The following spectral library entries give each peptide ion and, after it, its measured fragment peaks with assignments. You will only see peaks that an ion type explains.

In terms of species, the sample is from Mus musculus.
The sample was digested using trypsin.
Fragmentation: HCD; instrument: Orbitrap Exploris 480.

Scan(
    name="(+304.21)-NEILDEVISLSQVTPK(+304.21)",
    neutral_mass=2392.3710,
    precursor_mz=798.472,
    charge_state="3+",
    data=[(451.323, 100, "y1"), (548.377, 96, "y2"), (1018.544, 43, "b6"), (305.216, 42, "whole tag"), (661.389, 34, "b3"), (649.425, 34, "y3"), (1117.613, 23, "b7"), (889.503, 20, "b5"), (774.475, 18, "b4"), (548.302, 18, "b2")]
)
Match probability: 0.99

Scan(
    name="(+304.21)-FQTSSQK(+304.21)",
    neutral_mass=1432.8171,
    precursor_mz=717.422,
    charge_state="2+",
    data=[(452.286, 100, "b1"), (580.345, 72, "b2"), (451.323, 70, "y1"), (305.216, 66, "whole tag"), (854.497, 58, "y5"), (753.448, 53, "y4"), (666.415, 52, "y3"), (982.555, 48, "y6"), (424.291, 42, "a1"), (768.427, 39, "b4"), (579.383, 38, "y2"), (681.394, 38, "b3"), (855.458, 25, "b5"), (965.528, 21, "y6-NH3"), (552.350, 19, "a2"), (837.449, 13, "b5-H2O"), (827.462, 9, "a5"), (663.384, 9, "b3-H2O"), (708.416, 8, "parent-H2O++"), (653.399, 8, "a3"), (562.358, 8, "y2-NH3")]
)
Match probability: 0.99